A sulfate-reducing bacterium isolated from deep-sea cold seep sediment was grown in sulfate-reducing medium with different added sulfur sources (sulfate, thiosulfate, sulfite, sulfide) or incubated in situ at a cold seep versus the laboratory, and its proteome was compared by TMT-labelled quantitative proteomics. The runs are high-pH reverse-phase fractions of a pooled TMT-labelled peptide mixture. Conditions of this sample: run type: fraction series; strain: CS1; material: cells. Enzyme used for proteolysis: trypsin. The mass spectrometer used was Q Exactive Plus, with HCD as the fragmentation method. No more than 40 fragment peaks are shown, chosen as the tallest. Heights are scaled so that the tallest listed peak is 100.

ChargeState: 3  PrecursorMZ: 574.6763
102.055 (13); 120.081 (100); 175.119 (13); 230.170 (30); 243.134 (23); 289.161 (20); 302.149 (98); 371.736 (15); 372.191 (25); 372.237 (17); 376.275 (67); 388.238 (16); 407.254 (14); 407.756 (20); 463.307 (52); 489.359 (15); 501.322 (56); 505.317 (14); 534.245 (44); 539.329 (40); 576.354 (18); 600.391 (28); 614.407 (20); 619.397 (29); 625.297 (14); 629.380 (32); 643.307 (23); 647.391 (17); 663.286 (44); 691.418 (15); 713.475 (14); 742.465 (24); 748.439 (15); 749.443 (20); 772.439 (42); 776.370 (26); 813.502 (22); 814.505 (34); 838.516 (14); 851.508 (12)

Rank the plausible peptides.
[+229.1629]-GTLQLEAQLPLGPR, probability 0.99

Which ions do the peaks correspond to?
501.322 → b3
539.329 → y5
629.380 → b4
230.170 → intact tag
742.465 → b5
388.238 → b2
102.055 → Imm-E
175.119 → y1
851.508 → y8

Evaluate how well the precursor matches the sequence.
With a calculated m/z of 574.6752, the error comes to +1.9 ppm.